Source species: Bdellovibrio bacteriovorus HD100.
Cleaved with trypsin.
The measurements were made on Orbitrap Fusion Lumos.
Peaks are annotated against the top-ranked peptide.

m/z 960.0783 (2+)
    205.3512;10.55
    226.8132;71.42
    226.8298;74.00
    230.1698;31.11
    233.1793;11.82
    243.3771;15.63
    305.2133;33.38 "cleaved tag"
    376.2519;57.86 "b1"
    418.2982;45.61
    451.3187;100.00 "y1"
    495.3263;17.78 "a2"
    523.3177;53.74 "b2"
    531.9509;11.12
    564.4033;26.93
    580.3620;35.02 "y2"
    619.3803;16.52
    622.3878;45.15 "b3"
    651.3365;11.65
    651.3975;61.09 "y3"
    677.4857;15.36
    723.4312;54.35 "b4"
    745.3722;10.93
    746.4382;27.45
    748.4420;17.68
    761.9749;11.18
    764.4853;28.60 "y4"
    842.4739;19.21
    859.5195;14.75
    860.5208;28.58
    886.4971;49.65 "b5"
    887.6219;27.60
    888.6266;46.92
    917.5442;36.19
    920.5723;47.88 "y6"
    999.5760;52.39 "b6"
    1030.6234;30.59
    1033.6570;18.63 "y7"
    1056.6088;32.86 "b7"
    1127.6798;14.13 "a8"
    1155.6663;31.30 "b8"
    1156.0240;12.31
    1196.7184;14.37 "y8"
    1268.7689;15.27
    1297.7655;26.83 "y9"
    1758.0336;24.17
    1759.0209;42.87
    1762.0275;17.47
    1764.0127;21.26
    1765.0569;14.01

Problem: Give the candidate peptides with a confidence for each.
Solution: (tmtpro)-AFVTYLGVIAEK(tmtpro)
Assignment confidence: 99%
Another precursor seems to contribute: (tmtpro)-IAEQIGLPIIIK(tmtpro), charge 2, m/z 958.62; its peaks: 564.4033 y2; 677.4857 y3; 746.4382 b4; 859.5195 b5; 887.6219 y5